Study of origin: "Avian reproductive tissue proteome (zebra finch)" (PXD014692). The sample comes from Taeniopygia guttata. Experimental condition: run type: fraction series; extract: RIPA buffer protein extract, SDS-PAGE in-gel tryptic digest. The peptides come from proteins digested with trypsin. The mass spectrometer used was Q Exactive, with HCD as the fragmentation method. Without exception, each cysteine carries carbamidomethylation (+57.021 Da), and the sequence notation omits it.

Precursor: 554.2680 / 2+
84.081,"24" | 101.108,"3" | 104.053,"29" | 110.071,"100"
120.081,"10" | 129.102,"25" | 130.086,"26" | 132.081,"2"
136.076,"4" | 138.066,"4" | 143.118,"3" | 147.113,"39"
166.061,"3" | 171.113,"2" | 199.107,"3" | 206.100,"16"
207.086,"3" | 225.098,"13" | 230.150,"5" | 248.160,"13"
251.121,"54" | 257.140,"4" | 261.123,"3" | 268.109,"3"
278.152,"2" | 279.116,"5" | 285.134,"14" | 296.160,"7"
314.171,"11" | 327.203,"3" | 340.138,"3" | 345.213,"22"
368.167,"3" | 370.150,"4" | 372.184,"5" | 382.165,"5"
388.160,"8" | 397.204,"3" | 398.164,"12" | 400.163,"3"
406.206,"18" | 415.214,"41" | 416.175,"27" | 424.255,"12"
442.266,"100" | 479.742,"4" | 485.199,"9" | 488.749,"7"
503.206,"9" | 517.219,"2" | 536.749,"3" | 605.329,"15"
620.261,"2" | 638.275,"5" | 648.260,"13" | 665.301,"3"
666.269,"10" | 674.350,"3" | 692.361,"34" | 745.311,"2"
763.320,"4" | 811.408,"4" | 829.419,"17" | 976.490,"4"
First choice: MFHSYPPTK, 99%
Modified residues: none
Molecular formula: C52H74N12O13S
Error: -0.4 ppm
Cleavages seen: 8 of 8
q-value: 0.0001
Protein's organism: Taeniopygia guttata
Measured neutral mass: 1106.521 Da
Order not fixed by the main ion series: none
Annotation:
147.113,y1
248.160,y2
345.213,y3
442.266,y4
605.329,y5
692.361,y6
829.419,y7
415.214,y7²⁺
976.490,y8
488.749,y8²⁺
279.116,b2
416.175,b3
503.206,b4
666.269,b5
763.320,b6
382.165,b6²⁺
129.102,y1-H2O
130.086,y1-NH3
230.150,y2-H2O
327.203,y3-H2O
424.255,y4-H2O
674.350,y6-H2O
811.408,y7-H2O
406.206,y7-H2O²⁺
479.742,y8-H2O²⁺
398.164,b3-H2O
485.199,b4-H2O
648.260,b5-H2O
745.311,b6-H2O
251.121,a2
638.275,a5
171.113,int(PT-CO)
199.107,int(PT)
207.086,int(HS-H2O)
225.098,int(HS)
257.140,int(FH-CO)
261.123,int(YP)
278.152,int(PPT-H2O)
285.134,int(FH)
296.160,int(PPT)
370.150,int(HSY-H2O)
388.160,int(HSY)
84.081,imm. K-NH3
101.108,imm. K
104.053,imm. M
110.071,imm. H
120.081,imm. F
136.076,imm. Y